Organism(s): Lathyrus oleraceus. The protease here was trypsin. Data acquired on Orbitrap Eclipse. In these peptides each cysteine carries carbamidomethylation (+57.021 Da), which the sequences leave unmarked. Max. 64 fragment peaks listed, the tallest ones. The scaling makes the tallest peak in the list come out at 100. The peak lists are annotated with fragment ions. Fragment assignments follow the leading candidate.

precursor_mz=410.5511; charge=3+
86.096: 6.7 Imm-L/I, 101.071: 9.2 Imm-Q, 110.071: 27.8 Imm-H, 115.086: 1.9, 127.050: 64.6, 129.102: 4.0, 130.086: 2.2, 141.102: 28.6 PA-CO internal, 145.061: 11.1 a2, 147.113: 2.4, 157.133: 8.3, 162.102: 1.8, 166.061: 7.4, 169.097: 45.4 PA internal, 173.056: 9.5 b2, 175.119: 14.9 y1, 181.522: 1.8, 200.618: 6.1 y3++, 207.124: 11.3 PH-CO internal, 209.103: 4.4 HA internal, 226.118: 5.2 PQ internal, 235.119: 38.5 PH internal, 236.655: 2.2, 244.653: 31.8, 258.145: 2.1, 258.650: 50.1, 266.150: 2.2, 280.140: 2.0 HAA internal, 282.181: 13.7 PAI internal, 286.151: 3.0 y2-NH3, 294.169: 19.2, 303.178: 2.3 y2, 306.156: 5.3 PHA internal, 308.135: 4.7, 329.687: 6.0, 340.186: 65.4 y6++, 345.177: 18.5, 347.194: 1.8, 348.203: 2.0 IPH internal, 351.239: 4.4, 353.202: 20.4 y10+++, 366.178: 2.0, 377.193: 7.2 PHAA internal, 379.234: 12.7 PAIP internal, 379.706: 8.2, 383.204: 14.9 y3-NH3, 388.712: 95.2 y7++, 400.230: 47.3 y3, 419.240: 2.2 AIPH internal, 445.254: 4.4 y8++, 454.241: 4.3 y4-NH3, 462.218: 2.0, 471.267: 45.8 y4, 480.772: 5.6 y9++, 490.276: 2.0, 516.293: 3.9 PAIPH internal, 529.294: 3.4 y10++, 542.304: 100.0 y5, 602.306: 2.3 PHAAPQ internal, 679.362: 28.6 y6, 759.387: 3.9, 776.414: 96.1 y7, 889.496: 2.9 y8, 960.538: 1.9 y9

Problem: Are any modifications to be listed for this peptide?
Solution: None.

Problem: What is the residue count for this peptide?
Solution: 12 residues in total.

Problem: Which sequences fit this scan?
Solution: GDPAIPHAAPQR - 0.99